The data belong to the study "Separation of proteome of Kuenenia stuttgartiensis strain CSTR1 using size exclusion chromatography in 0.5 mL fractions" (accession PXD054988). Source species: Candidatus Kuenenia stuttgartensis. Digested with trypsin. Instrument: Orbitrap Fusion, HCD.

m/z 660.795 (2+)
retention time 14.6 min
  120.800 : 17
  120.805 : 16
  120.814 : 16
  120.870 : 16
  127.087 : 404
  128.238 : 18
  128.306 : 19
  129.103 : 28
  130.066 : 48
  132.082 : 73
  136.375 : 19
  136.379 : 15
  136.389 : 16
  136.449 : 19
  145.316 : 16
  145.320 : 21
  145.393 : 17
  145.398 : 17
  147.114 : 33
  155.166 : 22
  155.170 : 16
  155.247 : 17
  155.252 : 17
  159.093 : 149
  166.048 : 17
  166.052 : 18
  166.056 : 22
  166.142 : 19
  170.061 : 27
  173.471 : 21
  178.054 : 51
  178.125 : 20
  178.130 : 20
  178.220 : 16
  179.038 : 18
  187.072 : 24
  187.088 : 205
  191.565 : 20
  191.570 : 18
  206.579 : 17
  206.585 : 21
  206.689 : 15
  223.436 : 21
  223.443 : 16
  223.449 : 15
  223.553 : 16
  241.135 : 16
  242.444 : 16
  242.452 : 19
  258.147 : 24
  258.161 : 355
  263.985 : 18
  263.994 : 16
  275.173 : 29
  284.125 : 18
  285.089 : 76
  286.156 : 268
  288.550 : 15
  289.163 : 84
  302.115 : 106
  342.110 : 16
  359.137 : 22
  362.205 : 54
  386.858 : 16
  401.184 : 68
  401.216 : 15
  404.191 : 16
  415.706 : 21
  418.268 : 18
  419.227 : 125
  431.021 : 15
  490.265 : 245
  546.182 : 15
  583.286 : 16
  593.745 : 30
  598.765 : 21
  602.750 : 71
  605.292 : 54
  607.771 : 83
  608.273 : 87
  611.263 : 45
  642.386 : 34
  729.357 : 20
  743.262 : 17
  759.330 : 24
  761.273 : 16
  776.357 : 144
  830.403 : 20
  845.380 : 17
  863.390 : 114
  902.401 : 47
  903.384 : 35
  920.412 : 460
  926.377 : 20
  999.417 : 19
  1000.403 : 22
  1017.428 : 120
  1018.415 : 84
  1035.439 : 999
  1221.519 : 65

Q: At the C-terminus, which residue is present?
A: Lysine (K)

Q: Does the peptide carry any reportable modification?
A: The answer is no.

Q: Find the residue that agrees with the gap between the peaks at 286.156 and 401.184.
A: Measured gap 115.028 versus residue mass 115.027: a match to aspartate (D).

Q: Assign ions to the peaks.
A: 1035.439 = y11; 920.412 = y10; 258.161 = a2; 286.156 = b2; 490.265 = y5; 159.093 = imm W; 776.357 = y8; 419.227 = y4; 1017.428 = y11-H2O; 863.390 = y9; 302.115 = int(WD); 1018.415 = y11-NH3; 602.750 = y12-NH3++; 401.184 = b3; 1221.519 = y12; 605.292 = y6; 362.205 = y3; 902.401 = y10-H2O; 611.263 = y12++; 903.384 = y10-NH3; 147.114 = y1; 275.173 = y2; 129.103 = y1-H2O; 258.147 = y2-NH3; 187.072 = int(DA); 759.330 = y8-NH3; 359.137 = int(WDG); 845.380 = y9-H2O; 401.216 = y4-H2O

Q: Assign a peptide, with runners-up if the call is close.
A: VWDGSNGDAGSQK
Confidence: 99%

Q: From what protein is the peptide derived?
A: Hypothetical (Diheme) protein (KsCSTR_07910, Q1PZE8, Kuenenia stuttgartiensis), residues 471 to 483 (shared; other genes: 1).